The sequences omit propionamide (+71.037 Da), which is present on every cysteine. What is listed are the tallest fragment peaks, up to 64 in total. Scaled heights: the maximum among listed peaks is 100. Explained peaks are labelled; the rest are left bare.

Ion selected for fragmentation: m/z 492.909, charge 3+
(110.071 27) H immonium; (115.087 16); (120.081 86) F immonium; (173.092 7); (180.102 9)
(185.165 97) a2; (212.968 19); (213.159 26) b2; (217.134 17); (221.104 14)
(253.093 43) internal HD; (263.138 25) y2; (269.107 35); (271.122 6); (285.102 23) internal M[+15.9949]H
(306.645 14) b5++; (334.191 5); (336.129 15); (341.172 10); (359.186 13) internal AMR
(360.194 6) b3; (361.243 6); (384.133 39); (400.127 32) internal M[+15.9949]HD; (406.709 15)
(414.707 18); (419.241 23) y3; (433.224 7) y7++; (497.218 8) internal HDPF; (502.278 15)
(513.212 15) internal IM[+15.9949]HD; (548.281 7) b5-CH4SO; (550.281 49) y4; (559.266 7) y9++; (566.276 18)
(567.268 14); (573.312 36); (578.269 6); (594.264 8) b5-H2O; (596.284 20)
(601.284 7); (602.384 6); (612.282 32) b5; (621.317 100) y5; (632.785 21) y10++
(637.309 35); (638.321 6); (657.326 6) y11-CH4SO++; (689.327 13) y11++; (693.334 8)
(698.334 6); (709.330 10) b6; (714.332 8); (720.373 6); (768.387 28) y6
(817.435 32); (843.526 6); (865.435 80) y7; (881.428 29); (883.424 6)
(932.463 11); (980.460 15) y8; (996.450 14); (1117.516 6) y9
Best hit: VIM[+15.9949]HDPFAMRPF 99%
Molecular formula: C68H101N17O16S2
Share of listed intensity explained: 61%
Backbone bonds with an ion: 10 of 11
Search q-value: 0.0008

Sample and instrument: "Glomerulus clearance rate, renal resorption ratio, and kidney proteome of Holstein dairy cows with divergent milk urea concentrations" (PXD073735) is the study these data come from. The origin of the sample is Bos taurus. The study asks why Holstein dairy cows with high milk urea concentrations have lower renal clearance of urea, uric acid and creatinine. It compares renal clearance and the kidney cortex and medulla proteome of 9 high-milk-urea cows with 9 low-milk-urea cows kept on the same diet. Recorded for this sample: strain: German Holstein; material: kidney cortex and medulla; medium: total mixed ration, 15% crude protein. For digestion, trypsin was used. Spectra were acquired on Q Exactive HF.